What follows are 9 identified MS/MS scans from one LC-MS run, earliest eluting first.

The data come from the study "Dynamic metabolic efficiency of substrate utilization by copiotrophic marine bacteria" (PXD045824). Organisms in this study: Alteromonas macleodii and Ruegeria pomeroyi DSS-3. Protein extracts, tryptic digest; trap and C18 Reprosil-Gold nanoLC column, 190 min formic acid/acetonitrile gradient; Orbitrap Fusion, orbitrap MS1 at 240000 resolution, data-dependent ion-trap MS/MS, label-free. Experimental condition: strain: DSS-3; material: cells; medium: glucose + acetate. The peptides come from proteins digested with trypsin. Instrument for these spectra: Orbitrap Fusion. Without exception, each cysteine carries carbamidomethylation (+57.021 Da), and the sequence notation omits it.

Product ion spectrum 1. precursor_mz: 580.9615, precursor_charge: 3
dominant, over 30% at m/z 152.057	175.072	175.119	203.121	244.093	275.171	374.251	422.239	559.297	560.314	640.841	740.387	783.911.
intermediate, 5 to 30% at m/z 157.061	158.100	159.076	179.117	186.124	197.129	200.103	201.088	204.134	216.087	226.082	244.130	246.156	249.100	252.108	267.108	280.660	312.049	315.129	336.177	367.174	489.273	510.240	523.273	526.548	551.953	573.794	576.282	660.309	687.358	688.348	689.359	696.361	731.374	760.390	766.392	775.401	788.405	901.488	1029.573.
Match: SSSAQNHKLTQHFAGK
Estimated probability: 99%
Chemical formula: C74H117N25O24 | Calculated monoisotopic mass: 1739.8703 Da | Error: -4.4 ppm | Intensity explained: 49% | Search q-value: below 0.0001 | Protein's organism: Ruegeria pomeroyi
Peak labels: 157.061 [b2-H2O], 159.076 [internal-SA], 175.072 [b2], 186.124 [y2-H2O], 200.103 [internal-AQ], 204.134 [y2], 244.093 [b3-H2O], 252.108 [internal-NH], 275.171 [y3], 315.129 [b4-H2O], 367.174 [internal-TQH], 422.239 [y4], 551.953 [y15+++], 559.297 [y5], 640.841 [y11++], 687.358 [y6], 696.361 [y12-NH3++], 740.387 [y13++], 775.401 [y14-NH3++], 783.911 [y14++], 788.405 [y7], 901.488 [y8]

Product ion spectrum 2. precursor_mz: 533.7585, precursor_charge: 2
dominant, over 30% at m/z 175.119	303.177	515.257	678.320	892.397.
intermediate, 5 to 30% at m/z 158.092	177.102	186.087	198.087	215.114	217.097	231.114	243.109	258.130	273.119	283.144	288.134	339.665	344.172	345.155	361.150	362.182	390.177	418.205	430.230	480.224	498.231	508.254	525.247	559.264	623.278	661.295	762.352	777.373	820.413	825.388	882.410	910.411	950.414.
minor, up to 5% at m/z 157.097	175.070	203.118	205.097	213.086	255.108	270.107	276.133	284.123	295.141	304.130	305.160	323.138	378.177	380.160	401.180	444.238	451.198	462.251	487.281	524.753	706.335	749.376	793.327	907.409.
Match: VGMRDFADR
Estimated probability: 99%
Chemical formula: C44H71N15O14S | Calculated monoisotopic mass: 1065.5026 Da | Error: -0.1 ppm | Intensity explained: 36% | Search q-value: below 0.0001 | Protein's organism: Ruegeria pomeroyi
Peak labels: 157.097 [b2], 158.092 [y1-NH3], 175.119 [y1], 273.119 [y2-NH3], 288.134 [b3], 345.155 [b6-NH3++], 444.238 [b4], 508.254 [y4], 524.753 [p-H2O++], 525.247 [p-NH3++], 559.264 [b5], 623.278 [y5], 706.335 [b6], 749.376 [a7], 762.352 [y6-NH3], 777.373 [b7], 892.397 [b8], 910.411 [y7], 950.414 [y8-NH3]
Probably co-isolated: GGAGFYPDGAR, charge 2, m/z 534.25; its peaks: 186.087 [b3], 243.109 [b4], 303.177 [y3], 390.177 [b5], 418.205 [y4], 515.257 [y5], 678.320 [y6], 825.388 [y7], 882.410 [y8]

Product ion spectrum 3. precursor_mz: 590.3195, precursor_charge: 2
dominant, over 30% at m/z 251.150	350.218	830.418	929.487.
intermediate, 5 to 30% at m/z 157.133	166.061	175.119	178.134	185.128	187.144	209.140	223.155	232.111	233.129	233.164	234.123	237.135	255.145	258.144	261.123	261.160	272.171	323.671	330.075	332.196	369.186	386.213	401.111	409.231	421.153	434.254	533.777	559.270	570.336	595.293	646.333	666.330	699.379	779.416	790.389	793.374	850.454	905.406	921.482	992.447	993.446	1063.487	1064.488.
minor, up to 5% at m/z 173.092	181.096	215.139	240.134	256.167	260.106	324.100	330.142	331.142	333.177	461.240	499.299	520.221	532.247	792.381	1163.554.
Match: LHVMEALGGPR
Estimated probability: 99%
Chemical formula: C51H86N16O14S | Calculated monoisotopic mass: 1178.6230 Da | Error: +1.2 ppm | Intensity explained: 56% | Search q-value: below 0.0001 | Protein's organism: Ruegeria pomeroyi
Peak labels: 157.133 [internal-AL-CO], 175.119 [y1], 185.128 [internal-AL], 209.140 [internal-HV-CO], 223.155 [a2], 237.135 [internal-HV], 251.150 [b2], 255.145 [y2-NH3], 272.171 [y2], 350.218 [b3], 369.186 [y4-NH3], 386.213 [y4], 499.299 [y5], 533.777 [y10++], 570.336 [y6], 699.379 [y7], 830.418 [y8], 929.487 [y9]

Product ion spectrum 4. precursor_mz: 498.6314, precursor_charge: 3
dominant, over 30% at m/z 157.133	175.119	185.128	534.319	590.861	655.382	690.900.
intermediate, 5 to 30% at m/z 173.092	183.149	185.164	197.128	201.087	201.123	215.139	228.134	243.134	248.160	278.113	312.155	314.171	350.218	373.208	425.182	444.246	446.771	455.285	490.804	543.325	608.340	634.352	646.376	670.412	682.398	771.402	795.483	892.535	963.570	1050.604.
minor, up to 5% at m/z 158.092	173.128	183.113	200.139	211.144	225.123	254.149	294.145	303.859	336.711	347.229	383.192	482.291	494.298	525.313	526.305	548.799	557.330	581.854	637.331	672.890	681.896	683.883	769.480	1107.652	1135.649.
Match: LAELSAPLRPASLR
Estimated probability: 99%
Chemical formula: C66H116N20O19 | Calculated monoisotopic mass: 1492.8726 Da | Error: -0.1 ppm | Intensity explained: 80% | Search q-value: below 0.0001 | Protein's organism: Ruegeria pomeroyi
Peak labels: 157.133 [a2], 158.092 [y1-NH3], 173.092 [internal-AE-CO], 173.128 [internal-LS-CO], 175.119 [y1], 183.113 [internal-LS-H2O], 183.149 [internal-PL-CO], 185.128 [b2], 201.087 [internal-AE], 201.123 [internal-LS], 211.144 [internal-PL], 215.139 [internal-EL-CO], 225.123 [internal-EL-H2O], 243.134 [internal-EL], 314.171 [b3], 350.218 [y6++], 446.771 [y8-NH3++], 455.285 [y8++], 482.291 [y9-NH3++], 490.804 [y9++], 525.313 [y5-H2O], 534.319 [y10++], 543.325 [y5], 581.854 [y11-H2O++], 590.861 [y11++], 646.376 [y12-H2O++], 655.382 [y12++], 681.896 [y13-H2O++], 682.398 [y6-NH3], 690.900 [y13++], 795.483 [y7-NH3], 892.535 [y8-NH3], 963.570 [y9-NH3], 1050.604 [y10-NH3]

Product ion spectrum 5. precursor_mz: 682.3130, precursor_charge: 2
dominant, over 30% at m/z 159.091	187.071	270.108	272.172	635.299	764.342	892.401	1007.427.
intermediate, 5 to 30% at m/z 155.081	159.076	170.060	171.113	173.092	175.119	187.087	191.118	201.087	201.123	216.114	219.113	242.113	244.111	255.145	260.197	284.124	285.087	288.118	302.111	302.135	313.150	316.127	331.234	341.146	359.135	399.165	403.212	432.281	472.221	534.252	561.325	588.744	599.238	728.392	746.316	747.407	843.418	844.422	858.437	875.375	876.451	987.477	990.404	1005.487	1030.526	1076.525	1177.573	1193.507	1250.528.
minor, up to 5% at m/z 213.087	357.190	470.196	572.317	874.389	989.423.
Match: LGWDQETMMPR
Estimated probability: 99%
Chemical formula: C58H90N16O18S2 | Calculated monoisotopic mass: 1362.6060 Da | Error: +4.0 ppm | Intensity explained: 49% | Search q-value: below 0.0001 | Protein's organism: Ruegeria pomeroyi
Peak labels: 159.091 [immonium W], 171.113 [b2], 175.119 [y1], 255.145 [y2-NH3], 272.172 [y2], 302.111 [internal-WD], 357.190 [b3], 359.135 [internal-GWD], 403.212 [y3], 472.221 [b4], 534.252 [y4], 588.744 [y9-NH3++], 635.299 [y5], 764.342 [y6], 874.389 [y7-H2O], 875.375 [y7-NH3], 892.401 [y7], 989.423 [y8-H2O], 990.404 [y8-NH3], 1007.427 [y8], 1193.507 [y9], 1250.528 [y10]
Probably co-isolated: DATAEEWETALK, charge 2, m/z 682.32; its peaks: 187.071 [b2], 260.197 [y2], 288.118 [b3], 331.234 [y3], 432.281 [y4], 561.325 [y5], 747.407 [y6], 876.451 [y7], 1005.487 [y8], 1076.525 [y9], 1177.573 [y10]

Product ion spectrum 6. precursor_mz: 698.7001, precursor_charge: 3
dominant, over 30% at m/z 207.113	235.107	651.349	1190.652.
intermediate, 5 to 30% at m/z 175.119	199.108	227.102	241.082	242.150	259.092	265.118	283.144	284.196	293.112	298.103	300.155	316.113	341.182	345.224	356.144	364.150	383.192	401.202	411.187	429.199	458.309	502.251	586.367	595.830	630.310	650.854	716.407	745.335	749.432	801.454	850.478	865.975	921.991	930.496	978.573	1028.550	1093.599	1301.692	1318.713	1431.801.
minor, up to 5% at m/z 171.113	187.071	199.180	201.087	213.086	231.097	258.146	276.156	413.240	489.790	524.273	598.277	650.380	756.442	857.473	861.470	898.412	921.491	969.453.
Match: AYEEGLIQPDKTYQIGIR
Estimated probability: 99%
Chemical formula: C94H148N24O30 | Calculated monoisotopic mass: 2093.0793 Da | Error: -0.4 ppm | Intensity explained: 78% | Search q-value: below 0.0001 | Protein's organism: Ruegeria pomeroyi
Peak labels: 171.113 [internal-GL], 175.119 [y1], 187.071 [internal-EG], 207.113 [a2], 213.086 [internal-PD], 231.097 [internal-EE-CO], 235.107 [b2], 241.082 [internal-EE-H2O], 242.150 [internal-IQ], 259.092 [internal-EE], 265.118 [internal-TY], 284.196 [internal-GLI], 293.112 [internal-YE], 298.103 [internal-EEG-H2O], 300.155 [internal-EGL], 316.113 [internal-EEG], 341.182 [internal-PDK], 345.224 [y3], 364.150 [b3], 413.240 [internal-EGLI], 429.199 [internal-EEGL], 458.309 [y4], 489.790 [y8++], 586.367 [y5], 595.830 [y10++], 650.854 [y11-H2O++], 651.349 [y11-NH3++], 716.407 [y12++], 749.432 [y6], 801.454 [y14++], 850.478 [y7], 865.975 [y15++], 921.491 [y16-H2O++], 921.991 [y16-NH3++], 930.496 [y16++], 978.573 [y8], 1093.599 [y9], 1190.652 [y10], 1301.692 [y11-NH3], 1318.713 [y11], 1431.801 [y12]

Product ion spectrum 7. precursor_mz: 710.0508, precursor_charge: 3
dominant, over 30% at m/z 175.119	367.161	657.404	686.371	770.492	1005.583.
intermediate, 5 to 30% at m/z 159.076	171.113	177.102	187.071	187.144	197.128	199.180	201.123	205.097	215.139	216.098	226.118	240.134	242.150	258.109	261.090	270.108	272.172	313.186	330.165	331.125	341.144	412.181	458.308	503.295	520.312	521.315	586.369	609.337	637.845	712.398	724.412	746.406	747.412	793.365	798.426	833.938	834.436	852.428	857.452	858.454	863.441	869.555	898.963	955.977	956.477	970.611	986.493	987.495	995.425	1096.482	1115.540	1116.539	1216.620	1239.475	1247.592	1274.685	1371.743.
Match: LTDAGLSVPPGDPALGHILER
Estimated probability: 90%
Chemical formula: C94H154N26O30 | Calculated monoisotopic mass: 2127.1324 Da | Error: -0.9 ppm | Intensity explained: 36% | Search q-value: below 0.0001 | Protein's organism: Ruegeria pomeroyi
Peak labels: 175.119 [y1], 187.144 [a2], 197.128 [b2-H2O], 215.139 [b2], 270.108 [internal-PGD], 330.165 [b3], 341.144 [internal-GDPA], 367.161 [internal-PPGD], 503.295 [y9++], 637.845 [y12++], 686.371 [y13++], 724.412 [y6], 1005.583 [y9], 1274.685 [y12], 1371.743 [y13]
Probably co-isolated: AGIAISDPFCVDR, charge 2, m/z 710.85; its peaks: 242.150 [b3], 313.186 [b4], 793.365 [y6], 995.425 [y8]

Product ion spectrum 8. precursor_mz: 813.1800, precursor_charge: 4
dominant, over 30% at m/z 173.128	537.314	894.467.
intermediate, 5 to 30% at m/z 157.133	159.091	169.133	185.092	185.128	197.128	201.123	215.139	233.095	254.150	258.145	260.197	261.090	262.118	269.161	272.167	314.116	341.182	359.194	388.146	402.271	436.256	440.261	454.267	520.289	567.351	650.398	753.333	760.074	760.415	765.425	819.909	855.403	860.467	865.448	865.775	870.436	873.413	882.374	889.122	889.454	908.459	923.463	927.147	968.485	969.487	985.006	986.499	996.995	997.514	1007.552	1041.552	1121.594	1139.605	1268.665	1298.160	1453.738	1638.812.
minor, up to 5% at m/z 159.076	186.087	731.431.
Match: TVGTLLAGGSDPVITKTPEGAWTHEITDAALK
Estimated probability: 90%
Chemical formula: C144H233N37O48 | Calculated monoisotopic mass: 3248.6929 Da | Error: -0.6 ppm | Intensity explained: 34% | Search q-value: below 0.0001 | Protein's organism: Ruegeria pomeroyi
Peak labels: 159.091 [immonium W], 173.128 [a2], 186.087 [internal-AGG], 201.123 [b2], 258.145 [b3], 260.197 [y2], 341.182 [b4-H2O], 359.194 [b4], 402.271 [y4], 454.267 [b5-H2O], 567.351 [b6-H2O], 731.431 [y7], 760.074 [y21+++], 760.415 [y21+++ 13C], 819.909 [y15++], 860.467 [y8], 865.448 [y25+++], 865.775 [y25+++ 13C], 870.436 [y16++], 889.122 [y26+++], 889.454 [y26+++ 13C], 985.006 [y18++], 1041.552 [y19++], 1139.605 [y21++], 1638.812 [y15]
Probably co-isolated: EMAADNKILGQFNLEDIPPAPR, charge 3, m/z 813.75; its peaks: 261.090 [b2], 440.261 [y4], 537.314 [y5], 650.398 [y6], 765.425 [y7], 873.413 [b8], 894.467 [y8], 986.499 [b9], 1007.552 [y9], 1121.594 [y10], 1268.665 [y11], 1453.738 [y13]

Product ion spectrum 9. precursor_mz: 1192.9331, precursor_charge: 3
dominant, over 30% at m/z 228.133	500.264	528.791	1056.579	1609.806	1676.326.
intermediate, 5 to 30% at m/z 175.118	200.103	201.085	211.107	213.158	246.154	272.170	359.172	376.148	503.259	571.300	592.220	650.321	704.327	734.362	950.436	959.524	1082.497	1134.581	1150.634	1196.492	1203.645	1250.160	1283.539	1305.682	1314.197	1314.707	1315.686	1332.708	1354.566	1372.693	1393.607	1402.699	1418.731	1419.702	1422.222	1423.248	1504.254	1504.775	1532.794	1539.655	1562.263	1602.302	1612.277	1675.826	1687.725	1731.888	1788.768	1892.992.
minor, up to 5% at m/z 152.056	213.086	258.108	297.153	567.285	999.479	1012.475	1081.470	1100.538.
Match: VQMPDYTDQAELARVEAQLSQFPPLVFAGEAR
Estimated probability: 90%
Chemical formula: C159H246N42O50S | Calculated monoisotopic mass: 3575.7719 Da | Error: +1.6 ppm | Intensity explained: 57% | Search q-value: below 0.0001 | Protein's organism: Ruegeria pomeroyi
Peak labels: 175.118 [y1], 200.103 [internal-QA], 201.085 [internal-AE], 211.107 [b2-NH3], 213.086 [internal-PD], 213.158 [internal-LV], 228.133 [b2], 246.154 [y2], 258.108 [internal-AGE], 359.172 [b3], 376.148 [internal-PDY], 503.259 [y5], 528.791 [y10++], 592.220 [internal-PDYTD], 650.321 [y6], 950.436 [b17-H2O++], 959.524 [y9], 1056.579 [y10], 1203.645 [y11], 1250.160 [y23++], 1305.682 [y24-NH3++], 1314.197 [y24++], 1314.707 [y24++ 13C], 1418.731 [y13], 1422.222 [y26++], 1609.806 [y29++]